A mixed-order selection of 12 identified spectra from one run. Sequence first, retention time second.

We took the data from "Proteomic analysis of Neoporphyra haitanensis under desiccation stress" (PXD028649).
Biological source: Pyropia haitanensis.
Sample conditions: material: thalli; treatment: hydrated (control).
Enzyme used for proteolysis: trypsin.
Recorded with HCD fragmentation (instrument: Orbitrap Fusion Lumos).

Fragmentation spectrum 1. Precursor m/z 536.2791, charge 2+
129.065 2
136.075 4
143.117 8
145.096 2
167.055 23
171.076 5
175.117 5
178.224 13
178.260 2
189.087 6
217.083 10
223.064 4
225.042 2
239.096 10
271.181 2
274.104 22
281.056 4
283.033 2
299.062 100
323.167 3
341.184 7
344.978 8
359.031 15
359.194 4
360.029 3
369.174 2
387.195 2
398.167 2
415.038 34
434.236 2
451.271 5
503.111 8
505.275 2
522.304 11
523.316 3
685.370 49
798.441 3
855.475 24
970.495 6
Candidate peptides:
* TDGIYAYIR (prob. 99%)
Peak labels:
mz,ion
685.37,y5
855.48,y7
274.10,b3
522.30,y4
217.08,b2
970.50,y8
189.09,a2
451.27,y3
175.12,y1
136.08,imm Y
798.44,y6
369.17,b4-18
434.24,y3-17
271.18,y2-17
505.28,y4-17
tR = 37.5 min

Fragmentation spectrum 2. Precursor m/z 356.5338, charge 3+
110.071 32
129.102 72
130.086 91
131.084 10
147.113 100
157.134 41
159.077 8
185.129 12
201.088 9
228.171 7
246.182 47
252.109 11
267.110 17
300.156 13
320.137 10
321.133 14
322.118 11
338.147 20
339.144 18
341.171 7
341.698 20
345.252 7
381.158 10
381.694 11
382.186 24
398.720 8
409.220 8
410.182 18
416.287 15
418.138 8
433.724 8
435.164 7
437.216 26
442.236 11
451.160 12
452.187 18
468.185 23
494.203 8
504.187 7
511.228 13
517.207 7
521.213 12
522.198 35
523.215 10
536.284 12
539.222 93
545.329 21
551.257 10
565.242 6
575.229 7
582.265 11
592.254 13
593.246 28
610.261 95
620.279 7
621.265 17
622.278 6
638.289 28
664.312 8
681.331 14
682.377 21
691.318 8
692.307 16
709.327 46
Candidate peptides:
* LASNHEAVVK (prob. 99%)
Peak labels:
mz,ion
147.11,y1
130.09,y1-17
129.10,y1-18
246.18,y2
157.13,a2
110.07,imm H
437.22,HEAV internal
468.19,SNHE internal
545.33,y5
338.15,HEA internal
341.70,y6^2
410.18,ASNH internal
452.19,NHEA internal
339.14,SNH internal
416.29,y4
321.13,SNH-18 internal
300.16,EAV internal
185.13,b2
442.24,y8^2
320.14,HEA-18 internal
433.72,y8-17^2
398.72,y7^2
228.17,y2-18
345.25,y3
tR = 7.7 min

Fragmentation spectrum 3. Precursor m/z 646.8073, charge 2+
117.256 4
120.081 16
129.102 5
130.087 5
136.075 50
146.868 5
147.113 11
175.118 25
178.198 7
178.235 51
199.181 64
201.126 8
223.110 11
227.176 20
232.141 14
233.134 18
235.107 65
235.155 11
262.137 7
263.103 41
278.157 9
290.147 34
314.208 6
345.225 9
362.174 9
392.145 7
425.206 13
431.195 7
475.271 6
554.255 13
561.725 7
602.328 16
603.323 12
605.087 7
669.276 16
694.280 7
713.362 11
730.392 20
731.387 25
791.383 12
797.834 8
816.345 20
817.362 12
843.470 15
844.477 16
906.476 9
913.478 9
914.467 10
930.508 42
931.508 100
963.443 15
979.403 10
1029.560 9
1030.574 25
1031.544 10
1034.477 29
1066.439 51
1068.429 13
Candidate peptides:
* LLSYFDEYDK (prob. 99%)
Peak labels:
mz,ion
199.18,a2
1066.44,y8
136.08,imm Y
227.18,b2
816.35,y6
120.08,imm F
669.28,y5
554.26,y4
425.21,y3
147.11,y1
979.40,y7
262.14,y2
392.15,FDE internal
314.21,b3
129.10,y1-18
130.09,y1-17
Another precursor seems to contribute: DFVSLQQEIGR (2+, m/z 646.34): y1 175.12, y2 232.14, b2 263.10, y3 345.23, b3 362.17, y5 602.33, y7 843.47, y8 930.51
tR = 41.4 min

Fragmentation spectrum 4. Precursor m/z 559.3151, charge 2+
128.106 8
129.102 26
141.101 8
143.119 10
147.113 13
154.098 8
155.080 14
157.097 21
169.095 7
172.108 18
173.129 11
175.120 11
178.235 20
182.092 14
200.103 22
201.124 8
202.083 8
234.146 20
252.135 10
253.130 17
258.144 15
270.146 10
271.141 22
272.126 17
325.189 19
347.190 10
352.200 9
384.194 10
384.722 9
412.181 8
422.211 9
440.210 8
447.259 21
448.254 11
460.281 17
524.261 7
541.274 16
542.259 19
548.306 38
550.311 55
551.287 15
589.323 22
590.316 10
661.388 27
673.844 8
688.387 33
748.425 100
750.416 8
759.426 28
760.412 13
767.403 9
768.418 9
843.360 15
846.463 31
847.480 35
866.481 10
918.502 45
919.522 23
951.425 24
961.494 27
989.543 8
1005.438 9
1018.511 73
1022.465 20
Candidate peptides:
* QAAVSLTGGVSK (prob. 99%)
Peak labels:
mz,ion
748.43,y8
550.31,prec-18^2
548.31,y6
847.48,y9
661.39,y7
129.10,y1-18
271.14,b3
200.10,b2
447.26,y5
234.15,y2
172.11,a2
253.13,b3-18
258.14,AVS internal
182.09,b2-18
147.11,y1
866.48,b10-18
767.40,b9-18
352.20,b4-18
440.21,b5-17
Another precursor seems to contribute: VGDSAVELAEK (2+, m/z 559.29): b2 157.10, b3 272.13, y4 460.28, y5 589.32, y6 688.39, y7 759.43, y8 846.46, y10 1018.51
tR = 17.8 min

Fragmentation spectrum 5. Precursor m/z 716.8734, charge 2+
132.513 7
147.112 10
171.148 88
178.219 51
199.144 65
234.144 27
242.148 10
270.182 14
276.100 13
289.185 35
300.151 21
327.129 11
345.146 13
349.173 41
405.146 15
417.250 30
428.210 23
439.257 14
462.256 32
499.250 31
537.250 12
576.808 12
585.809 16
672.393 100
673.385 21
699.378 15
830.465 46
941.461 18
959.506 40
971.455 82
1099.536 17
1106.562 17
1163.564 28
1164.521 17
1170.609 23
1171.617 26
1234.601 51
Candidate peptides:
* VVAGM(ox)EGTPLIDSK (prob. 99%)
Peak labels:
mz,ion
672.39,y6
171.15,a2
199.14,b2
1234.60,y12
830.47,y8
349.17,y3
959.51,y9
462.26,y4
1163.56,y11
234.14,y2
1171.62,y12-64 isotope
1170.61,y12-64
405.15,AGM(ox)E internal
439.26,PLID internal
270.18,b3
276.10,AGM(ox) internal
147.11,y1
tR = 23.0 min

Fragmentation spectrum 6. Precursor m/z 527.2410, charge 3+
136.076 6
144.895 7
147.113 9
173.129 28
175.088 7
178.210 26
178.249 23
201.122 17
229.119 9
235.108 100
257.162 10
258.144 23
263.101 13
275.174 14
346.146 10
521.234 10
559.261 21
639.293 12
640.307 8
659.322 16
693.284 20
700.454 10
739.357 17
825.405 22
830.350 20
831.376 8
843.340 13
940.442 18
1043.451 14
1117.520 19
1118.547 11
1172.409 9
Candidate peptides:
* DFTVSSLHGDMDQK (prob. 99%)
Peak labels:
mz,ion
235.11,a2
173.13,TV-28 internal
258.14,y2-17
559.26,y10^2
693.28,y6
830.35,y7
201.12,TV internal
659.32,y12^2
275.17,y2
263.10,b2
257.16,y2-18
346.15,b3-18
521.23,y4
147.11,y1
tR = 28.9 min

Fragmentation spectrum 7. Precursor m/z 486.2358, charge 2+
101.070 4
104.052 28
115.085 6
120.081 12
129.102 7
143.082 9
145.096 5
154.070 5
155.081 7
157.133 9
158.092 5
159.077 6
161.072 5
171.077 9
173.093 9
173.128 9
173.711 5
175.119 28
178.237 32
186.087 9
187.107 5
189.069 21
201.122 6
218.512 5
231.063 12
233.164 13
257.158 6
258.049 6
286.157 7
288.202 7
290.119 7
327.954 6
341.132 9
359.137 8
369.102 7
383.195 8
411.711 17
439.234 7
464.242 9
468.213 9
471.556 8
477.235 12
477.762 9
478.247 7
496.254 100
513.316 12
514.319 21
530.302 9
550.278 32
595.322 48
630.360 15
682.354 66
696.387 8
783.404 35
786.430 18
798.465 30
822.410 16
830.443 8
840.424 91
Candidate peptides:
* MGTSVGTYR (prob. 99%)
Peak labels:
mz,ion
496.25,y4
840.42,y8
682.35,y6
595.32,y5
783.40,y7
104.05,imm M
175.12,y1
189.07,b2
411.71,y8-18^2
822.41,y8-18
477.24,prec-18^2
383.20,y7-18^2
359.14,b4-18
478.25,y4-18
439.23,y3
290.12,b3
159.08,GT internal
158.09,y1-17
187.11,SV internal
161.07,a2
tR = 12.1 min

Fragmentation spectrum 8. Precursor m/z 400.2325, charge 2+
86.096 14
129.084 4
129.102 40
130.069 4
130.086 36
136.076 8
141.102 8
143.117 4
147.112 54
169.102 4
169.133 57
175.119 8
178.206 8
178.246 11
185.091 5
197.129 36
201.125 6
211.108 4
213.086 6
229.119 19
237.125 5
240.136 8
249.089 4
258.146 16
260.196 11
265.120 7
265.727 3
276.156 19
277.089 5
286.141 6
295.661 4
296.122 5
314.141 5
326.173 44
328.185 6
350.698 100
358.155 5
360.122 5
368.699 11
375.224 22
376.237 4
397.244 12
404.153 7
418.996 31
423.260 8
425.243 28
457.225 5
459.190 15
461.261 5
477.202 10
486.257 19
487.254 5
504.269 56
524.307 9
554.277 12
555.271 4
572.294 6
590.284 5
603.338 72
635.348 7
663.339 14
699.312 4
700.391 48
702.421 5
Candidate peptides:
* VPVEVEK (prob. 99%)
Peak labels:
mz,ion
350.70,y6^2
603.34,y5
169.13,a2
504.27,y4
147.11,y1
700.39,y6
326.17,PVE internal
129.10,y1-18
197.13,b2
130.09,y1-17
425.24,b4
375.22,y3
486.26,y4-18
276.16,y2
229.12,VE internal
258.15,y2-18
397.24,a4
524.31,b5
635.35,b6-18
201.13,VE-28 internal
328.19,VEV internal
211.11,VE-18 internal
tR = 10.6 min

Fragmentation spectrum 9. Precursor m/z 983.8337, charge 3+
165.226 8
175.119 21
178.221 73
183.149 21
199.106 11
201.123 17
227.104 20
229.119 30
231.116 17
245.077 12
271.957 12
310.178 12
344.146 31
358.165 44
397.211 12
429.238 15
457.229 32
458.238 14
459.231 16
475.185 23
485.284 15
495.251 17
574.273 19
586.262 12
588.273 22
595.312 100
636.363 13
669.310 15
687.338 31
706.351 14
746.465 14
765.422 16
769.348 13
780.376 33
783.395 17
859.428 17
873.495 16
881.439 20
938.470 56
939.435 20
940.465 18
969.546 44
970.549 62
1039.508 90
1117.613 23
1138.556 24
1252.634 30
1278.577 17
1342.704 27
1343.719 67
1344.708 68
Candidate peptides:
* LDEVMVVEPLATGTLENVTGTGQPTSYK (prob. 99%)
Peak labels:
mz,ion
595.31,y5
1039.51,y10
938.47,y9
358.17,b3
780.38,y7
457.23,b4
687.34,b6
344.15,DEV internal
1252.63,y12
229.12,b2
1138.56,y11
475.19,DEVM internal
588.27,b5
227.10,EP internal
881.44,y8
231.12,VM internal
201.12,a2
459.23,EVMV internal
429.24,a4
706.35,y6-17
397.21,y3
245.08,DE internal
310.18,y2
199.11,y3^2
tR = 55.3 min

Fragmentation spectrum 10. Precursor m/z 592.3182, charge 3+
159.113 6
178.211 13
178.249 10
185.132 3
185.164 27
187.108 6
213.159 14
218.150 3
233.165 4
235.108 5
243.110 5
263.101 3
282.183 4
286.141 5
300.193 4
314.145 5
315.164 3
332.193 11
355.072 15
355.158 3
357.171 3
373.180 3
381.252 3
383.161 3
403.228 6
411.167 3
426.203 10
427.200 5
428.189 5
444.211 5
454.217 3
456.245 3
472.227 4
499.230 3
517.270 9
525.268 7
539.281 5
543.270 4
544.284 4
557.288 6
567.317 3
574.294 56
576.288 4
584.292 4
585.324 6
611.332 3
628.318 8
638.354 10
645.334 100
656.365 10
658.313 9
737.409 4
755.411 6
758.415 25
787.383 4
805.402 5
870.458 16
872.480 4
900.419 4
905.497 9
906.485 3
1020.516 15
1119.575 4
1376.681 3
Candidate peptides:
* IVSVADAVDFIAGNANAK (prob. 99%)
Peak labels:
mz,ion
645.33,y7
574.29,y6
185.16,a2
758.42,y8
870.46,b9
1020.52,y10
213.16,b2
332.19,y3
638.35,b7-18
656.37,b7
905.50,y9
517.27,y5
585.32,b6
159.11,VS-28 internal
403.23,y4
187.11,VS internal
286.14,VAD internal
314.15,AGNA internal
235.11,DF-28 internal
243.11,AGN internal
300.19,b3
282.18,b3-18
1119.58,y11
737.41,b8-18
381.25,b4-18
315.16,y3-17
1376.68,y14
263.10,DF internal
218.15,y2
567.32,b6-18
tR = 57.2 min

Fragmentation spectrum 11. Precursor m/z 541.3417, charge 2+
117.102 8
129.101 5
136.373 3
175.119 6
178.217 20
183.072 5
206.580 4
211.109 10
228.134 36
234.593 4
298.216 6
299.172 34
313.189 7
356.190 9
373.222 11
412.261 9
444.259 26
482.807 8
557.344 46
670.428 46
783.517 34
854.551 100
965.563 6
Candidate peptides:
* VQALILAPTR (prob. 99%)
Peak labels:
mz,ion
854.55,y8
557.34,y5
670.43,y6
228.13,b2
299.17,b3
783.52,y7
444.26,y4
373.22,y3
211.11,b2-17
412.26,b4
356.19,y3-17
482.81,y9-18^2
313.19,QAL internal
175.12,y1
298.22,ALI internal
tR = 33.7 min

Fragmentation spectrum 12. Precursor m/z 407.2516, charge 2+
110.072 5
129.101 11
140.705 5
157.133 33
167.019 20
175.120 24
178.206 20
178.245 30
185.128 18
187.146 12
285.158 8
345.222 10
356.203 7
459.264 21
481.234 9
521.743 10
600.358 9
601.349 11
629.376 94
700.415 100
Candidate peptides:
* IAGLNVAR (prob. 95%)
Peak labels:
mz,ion
700.42,y7
629.38,y6
157.13,a2
175.12,y1
459.26,y4
185.13,b2
345.22,y3
285.16,GLN internal
tR = 20.4 min